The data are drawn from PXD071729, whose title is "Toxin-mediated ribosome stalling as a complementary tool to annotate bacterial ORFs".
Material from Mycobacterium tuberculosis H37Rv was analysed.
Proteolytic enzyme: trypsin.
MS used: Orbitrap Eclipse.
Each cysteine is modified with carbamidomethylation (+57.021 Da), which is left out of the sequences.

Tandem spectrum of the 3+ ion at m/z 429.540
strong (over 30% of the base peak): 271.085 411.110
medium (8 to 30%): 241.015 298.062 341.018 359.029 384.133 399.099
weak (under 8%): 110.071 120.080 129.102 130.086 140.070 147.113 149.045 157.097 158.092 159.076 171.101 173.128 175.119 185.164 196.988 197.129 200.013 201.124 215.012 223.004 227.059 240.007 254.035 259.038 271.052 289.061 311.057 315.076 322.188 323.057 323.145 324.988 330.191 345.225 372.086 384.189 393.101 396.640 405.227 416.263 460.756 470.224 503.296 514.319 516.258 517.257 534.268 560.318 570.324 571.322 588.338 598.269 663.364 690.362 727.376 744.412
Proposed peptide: GQHFCPGSALGR
Estimated confidence: probable
Formula: C54H83N19O16S; Calculated mass: 1285.5986 Da; Intensity explained: 7%; Bond coverage: 7 of 11; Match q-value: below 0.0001; From protein: Mycocyclosin synthase (cyp121, P9WPP7); Residues: 341-352
Peak labels: Imm-H at 110.071; Imm-F at 120.080; a2 at 158.092; y1 at 175.119; b3 at 323.145; y3 at 345.225; y4 at 416.263; b4 at 470.224; y5 at 503.296; y6 at 560.318